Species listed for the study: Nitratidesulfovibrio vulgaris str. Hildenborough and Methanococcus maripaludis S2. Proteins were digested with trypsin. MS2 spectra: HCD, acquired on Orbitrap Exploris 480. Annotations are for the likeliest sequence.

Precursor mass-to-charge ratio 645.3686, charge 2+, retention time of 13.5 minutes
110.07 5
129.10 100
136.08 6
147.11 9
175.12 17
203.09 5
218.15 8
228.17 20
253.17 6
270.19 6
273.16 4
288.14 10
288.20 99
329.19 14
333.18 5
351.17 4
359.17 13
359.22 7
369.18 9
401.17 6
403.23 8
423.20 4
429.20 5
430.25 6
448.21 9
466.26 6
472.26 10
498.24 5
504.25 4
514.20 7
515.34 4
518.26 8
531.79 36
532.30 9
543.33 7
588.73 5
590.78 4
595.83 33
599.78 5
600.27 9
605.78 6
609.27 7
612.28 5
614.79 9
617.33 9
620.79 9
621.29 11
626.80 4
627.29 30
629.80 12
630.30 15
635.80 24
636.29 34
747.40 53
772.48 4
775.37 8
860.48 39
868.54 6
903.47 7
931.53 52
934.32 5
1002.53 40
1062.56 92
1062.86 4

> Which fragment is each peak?
- y1, 175.12
- int(MA), 203.09
- b2, 228.17
- y2-H2O, 270.19
- y2, 288.20
- y3, 403.23
- b4, 430.25
- y8^2, 466.26
- a5, 515.34
- y4, 518.26
- y9^2, 531.79
- b5, 543.33
- y10^2, 595.83
- y6, 747.40
- b7, 772.48
- y7, 860.48
- y8, 931.53
- b9, 1002.53
- y9, 1062.56

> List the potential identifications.
VKMAITKDDIR (0.99)

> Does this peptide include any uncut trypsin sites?
Uncut after K2 and K7; total 2.

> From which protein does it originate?
Large ribosomal subunit protein eL19 (rpl19e, Q6LXD5, Methanococcus maripaludis), residues 31 to 41.